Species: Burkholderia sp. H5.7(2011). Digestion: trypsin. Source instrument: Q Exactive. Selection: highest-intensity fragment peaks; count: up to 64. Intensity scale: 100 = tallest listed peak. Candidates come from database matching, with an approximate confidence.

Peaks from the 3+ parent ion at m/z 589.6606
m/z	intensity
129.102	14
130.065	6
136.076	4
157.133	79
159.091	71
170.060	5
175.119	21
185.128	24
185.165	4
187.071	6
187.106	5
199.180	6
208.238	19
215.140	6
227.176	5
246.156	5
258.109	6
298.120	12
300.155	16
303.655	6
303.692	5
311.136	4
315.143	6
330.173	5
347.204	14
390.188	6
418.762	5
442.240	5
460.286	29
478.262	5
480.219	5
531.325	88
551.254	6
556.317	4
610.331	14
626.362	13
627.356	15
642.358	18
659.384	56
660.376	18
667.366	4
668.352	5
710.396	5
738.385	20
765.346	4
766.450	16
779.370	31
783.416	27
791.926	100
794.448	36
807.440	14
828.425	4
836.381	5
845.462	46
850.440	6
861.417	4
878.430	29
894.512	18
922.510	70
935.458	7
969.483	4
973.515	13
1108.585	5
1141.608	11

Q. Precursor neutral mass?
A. It is 1765.960 Da, since (m/z − 1.00728) × 3 gives that value.

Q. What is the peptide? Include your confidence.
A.
1. AIGLRDPAQWQALTAR - secure

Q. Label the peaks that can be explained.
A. 157.13 [a2], 159.09 [imm W], 175.12 [y1], 185.13 [b2], 215.14 [internal-LT], 246.16 [y2], 315.14 [internal-QW], 330.17 [y3-NH3], 347.20 [y3], 442.24 [internal-GLRD], 460.29 [y4], 478.26 [y8-H2O²⁺], 531.33 [y5], 626.36 [b6], 642.36 [y6-NH3], 659.38 [y6], 783.42 [y14-NH3²⁺], 791.93 [y14²⁺], 794.45 [b8], 845.46 [y7], 894.51 [a9], 922.51 [b9], 973.52 [y8], 1108.59 [b10], 1141.61 [y10]

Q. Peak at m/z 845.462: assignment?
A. The ion observed at m/z 845.462 is y7. It represents the last 7 residues (WQALTAR), charge 1+.